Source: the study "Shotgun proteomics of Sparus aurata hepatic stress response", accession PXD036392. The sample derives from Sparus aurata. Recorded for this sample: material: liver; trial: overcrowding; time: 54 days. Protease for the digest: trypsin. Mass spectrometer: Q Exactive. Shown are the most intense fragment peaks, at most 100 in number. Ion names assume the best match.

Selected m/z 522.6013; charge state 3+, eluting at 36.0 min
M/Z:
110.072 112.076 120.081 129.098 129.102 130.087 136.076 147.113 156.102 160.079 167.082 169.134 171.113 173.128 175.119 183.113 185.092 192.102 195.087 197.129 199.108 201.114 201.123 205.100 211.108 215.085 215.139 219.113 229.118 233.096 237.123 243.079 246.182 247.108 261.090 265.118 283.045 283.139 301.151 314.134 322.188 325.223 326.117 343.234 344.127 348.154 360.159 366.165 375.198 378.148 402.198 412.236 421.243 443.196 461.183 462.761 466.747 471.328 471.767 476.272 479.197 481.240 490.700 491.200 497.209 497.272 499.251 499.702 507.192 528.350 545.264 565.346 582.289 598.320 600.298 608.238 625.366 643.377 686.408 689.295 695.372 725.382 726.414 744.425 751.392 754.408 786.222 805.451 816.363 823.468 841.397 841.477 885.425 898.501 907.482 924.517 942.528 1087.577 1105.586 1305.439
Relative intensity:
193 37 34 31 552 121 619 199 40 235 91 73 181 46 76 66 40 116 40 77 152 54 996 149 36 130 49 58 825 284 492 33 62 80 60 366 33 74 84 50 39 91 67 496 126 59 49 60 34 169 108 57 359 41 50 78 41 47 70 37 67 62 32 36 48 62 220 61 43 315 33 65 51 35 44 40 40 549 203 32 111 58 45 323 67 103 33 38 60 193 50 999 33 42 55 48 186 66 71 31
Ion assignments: y1 +K 147.113; y2 +V 246.182; y3 +P 343.234; y4 +K 471.328; y5 +G 528.350; y6 +N(deam) 643.377; y7 +T 744.425; y8 +P 841.477; y8^2 421.243; y9 +T 942.528; y9^2 471.767; y10 +Y 1105.586; b2 +VE 229.118; b3 +M 360.159; y1-H2O 129.102; y1-NH3 130.087; y3-H2O 325.223; y7-H2O 726.414; y8-H2O 823.468; y8-H2O^2 412.236; y9-H2O 924.517; y9-H2O^2 462.761; y10-H2O 1087.577; b2-H2O 211.108; b4-H2O 443.196; a2 201.123; int(PV-CO) 169.134; int(TP-CO) 171.113; int(PV) 197.129; int(TP) 199.108; int(MT-CO) 205.100; int(MT-H2O) 215.085; int(MT) 233.096; int(TY-CO) 237.123; int(EM-H2O) 243.079; int(TY-H2O) 247.108; int(EM) 261.090; int(TY) 265.118; int(N(deam)GK) 301.151; int(PTN(deam)) 314.134; int(TYT-H2O) 348.154; int(TYT) 366.165; int(TN(deam)GK) 402.198; int(MTYT) 497.209; int(PTN(deam)GK) 499.251; Y immonium 136.076
Candidates: {"VEMTYTPTN(deam)GKPVK": 0.99}
Mods: deamidation on N9; Elemental formula: C69H112N16O23S; Monoisotopic mass: 1564.7807 Da; Error: +0.9 ppm; Bonds covered: 12 of 13; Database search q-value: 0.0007; Protein match: Isocitrate dehydrogenase [NADP] (IDH1, A0A671YFF8); Position in protein: 158-171; Taxon: Sparus aurata; Neutral mass: 1564.782 Da